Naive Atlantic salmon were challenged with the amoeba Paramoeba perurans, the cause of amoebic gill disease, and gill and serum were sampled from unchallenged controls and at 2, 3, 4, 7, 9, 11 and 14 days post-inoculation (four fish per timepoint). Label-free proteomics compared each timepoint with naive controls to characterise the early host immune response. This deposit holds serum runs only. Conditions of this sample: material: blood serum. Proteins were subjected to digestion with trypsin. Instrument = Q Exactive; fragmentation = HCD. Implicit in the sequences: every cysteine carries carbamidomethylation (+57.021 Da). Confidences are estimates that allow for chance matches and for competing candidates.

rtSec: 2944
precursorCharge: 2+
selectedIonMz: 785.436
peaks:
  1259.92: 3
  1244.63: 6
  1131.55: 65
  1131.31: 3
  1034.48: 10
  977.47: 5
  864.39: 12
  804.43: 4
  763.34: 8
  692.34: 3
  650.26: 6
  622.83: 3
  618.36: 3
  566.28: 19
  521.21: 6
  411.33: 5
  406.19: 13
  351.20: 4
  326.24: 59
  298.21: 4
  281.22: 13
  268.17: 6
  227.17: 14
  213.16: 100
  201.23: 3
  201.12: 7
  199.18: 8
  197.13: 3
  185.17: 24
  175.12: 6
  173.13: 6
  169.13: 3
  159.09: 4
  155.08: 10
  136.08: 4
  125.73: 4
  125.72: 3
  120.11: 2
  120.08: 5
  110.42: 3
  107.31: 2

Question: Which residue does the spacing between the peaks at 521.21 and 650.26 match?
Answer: Peak-to-peak difference 129.05; matches glutamate (E), residue mass 129.04.

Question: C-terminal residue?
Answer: Arginine, symbol R.

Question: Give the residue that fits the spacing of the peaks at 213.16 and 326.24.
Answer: A residue mass of 113.08, that of leucine or isoleucine (L/I), matches the observed gap of 113.08.

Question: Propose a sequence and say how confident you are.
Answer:
1. VLILPGLTLEDCAR - 99%

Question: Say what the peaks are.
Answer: 175.12 (y1+); 406.19 (y3+); 521.21 (y4+); 650.26 (y5+); 763.34 (y6+); 864.39 (y7+); 977.47 (y8+); 1131.55 (y10+); 566.28 (y10++); 1244.63 (y11+); 622.83 (y11++); 213.16 (b2+); 326.24 (b3+); 185.17 (a2+); 155.08 (PG internal); 199.18 (LI-CO internal); 227.17 (LI internal); 268.17 (LPG internal)

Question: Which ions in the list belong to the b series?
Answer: b2 and b3.

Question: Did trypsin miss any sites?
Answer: There are none.